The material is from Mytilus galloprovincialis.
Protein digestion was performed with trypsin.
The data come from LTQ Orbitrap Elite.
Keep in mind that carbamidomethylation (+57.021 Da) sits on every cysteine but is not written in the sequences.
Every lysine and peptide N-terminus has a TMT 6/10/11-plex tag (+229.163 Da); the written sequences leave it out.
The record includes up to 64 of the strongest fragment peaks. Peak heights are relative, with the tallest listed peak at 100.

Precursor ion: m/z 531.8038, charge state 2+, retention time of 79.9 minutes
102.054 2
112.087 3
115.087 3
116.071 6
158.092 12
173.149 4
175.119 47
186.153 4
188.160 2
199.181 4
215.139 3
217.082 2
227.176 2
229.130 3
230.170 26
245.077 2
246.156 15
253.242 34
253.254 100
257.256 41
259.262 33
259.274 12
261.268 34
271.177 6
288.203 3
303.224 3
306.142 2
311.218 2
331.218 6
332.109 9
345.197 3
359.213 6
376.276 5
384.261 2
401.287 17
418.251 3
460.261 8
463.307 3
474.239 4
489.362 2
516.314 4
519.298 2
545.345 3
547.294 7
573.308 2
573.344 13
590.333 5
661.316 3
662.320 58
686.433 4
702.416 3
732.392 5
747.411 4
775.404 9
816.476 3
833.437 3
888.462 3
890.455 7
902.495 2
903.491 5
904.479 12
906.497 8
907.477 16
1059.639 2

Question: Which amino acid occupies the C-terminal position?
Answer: It is arginine (R).

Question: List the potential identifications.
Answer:
1. TSEDLLR - 0.99

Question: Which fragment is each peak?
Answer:
y1	175.12
y2	288.20
y3	401.29
y4	516.31
y6	732.39
b1	331.22
b2	418.25
b3	547.29
b4	662.32
b5	775.40
y1-NH3	158.09
y2-NH3	271.18
y3-NH3	384.26
a1	303.22
a3	519.30
a5	747.41
internal SED	332.11
imm. E	102.05
imm. R-NH3	112.09
tag ion	230.17

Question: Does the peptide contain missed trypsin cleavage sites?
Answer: None were missed.

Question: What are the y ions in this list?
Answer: y1, y2, y3, y4 and y6.